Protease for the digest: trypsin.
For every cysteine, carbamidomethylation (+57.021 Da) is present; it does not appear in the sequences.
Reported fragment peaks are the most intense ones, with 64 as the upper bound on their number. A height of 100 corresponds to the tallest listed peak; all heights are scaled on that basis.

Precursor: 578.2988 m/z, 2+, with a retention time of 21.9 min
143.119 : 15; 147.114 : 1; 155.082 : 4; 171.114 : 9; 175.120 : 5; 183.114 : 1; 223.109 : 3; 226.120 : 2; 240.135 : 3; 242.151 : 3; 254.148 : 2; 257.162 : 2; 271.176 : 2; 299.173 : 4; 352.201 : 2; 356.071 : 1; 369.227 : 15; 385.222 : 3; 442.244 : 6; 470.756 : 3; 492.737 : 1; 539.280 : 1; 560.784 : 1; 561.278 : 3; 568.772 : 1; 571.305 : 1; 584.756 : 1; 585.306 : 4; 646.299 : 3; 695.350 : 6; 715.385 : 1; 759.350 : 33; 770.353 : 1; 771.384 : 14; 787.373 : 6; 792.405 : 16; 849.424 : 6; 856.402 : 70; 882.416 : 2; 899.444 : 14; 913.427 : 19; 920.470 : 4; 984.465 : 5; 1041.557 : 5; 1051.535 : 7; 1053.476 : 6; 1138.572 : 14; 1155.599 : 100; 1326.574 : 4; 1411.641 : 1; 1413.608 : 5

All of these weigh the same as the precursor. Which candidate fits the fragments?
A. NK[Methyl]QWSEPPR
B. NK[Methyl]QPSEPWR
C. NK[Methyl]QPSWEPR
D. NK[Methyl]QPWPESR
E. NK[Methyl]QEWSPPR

Which one? A, NK[Methyl]QWSEPPR. Matched b and y ions stand at 10 for A, 6 for B, 6 for C, 6 for D and 8 for E.

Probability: 90%
Assignments: y1 (175.120) | b2-17 (240.135) | b2 (257.162) | y3-17 (352.201) | y3 (369.227) | b3 (385.222) | b4 (571.305) | y5 (585.306) | b6-17 (770.353) | y6 (771.384) | b6 (787.373) | y7-17 (882.416) | y7 (899.444) | y8 (1041.557) | prec (1155.599)